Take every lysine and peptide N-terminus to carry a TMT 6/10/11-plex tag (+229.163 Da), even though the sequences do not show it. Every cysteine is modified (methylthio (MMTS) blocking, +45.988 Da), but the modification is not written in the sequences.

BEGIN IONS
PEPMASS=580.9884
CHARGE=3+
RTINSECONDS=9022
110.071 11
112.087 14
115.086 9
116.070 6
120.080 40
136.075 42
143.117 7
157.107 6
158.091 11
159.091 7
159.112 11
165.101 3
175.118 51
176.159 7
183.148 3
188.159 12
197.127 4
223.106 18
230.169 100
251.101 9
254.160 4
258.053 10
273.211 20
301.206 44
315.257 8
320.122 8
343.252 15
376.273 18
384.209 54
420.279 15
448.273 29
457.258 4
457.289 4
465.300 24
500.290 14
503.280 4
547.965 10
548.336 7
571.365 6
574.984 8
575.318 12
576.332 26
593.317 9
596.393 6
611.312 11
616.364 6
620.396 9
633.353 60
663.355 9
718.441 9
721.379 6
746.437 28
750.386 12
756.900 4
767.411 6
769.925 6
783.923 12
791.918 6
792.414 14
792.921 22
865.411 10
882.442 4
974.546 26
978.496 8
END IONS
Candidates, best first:
- AFQGLLDSYSVRR (very strong)
Mods: only the fixed ones; Bond coverage: 8 of 12; Neutral mass: 1739.943 Da
Identified fragments:
| m/z | ion |
|---|---|
| 175.118 | y1 |
| 767.411 | y6 |
| 384.209 | y6++ |
| 882.442 | y7 |
| 301.206 | b1 |
| 448.273 | b2 |
| 576.332 | b3 |
| 633.353 | b4 |
| 746.437 | b5 |
| 974.546 | b7 |
| 783.923 | b12++ |
| 157.107 | y1-H2O |
| 158.091 | y1-NH3 |
| 500.290 | y4-NH3 |
| 663.355 | y5-NH3 |
| 750.386 | y6-NH3 |
| 865.411 | y7-NH3 |
| 978.496 | y8-NH3 |
| 273.211 | a1 |
| 420.279 | a2 |
| 548.336 | a3 |
| 718.441 | a5 |
| 574.984 | prec-H2O+++ |
| 575.318 | prec-NH3+++ |
| 223.106 | internal SY-CO |
| 251.101 | internal SY |
| 112.087 | imm R-NH3 |
| 120.080 | imm F |
| 136.075 | imm Y |
| 230.169 | intact tag |

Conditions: The study covers Mus musculus and Rattus norvegicus. The peptides result from digestion with trypsin. The peptides were measured on Q Exactive HF.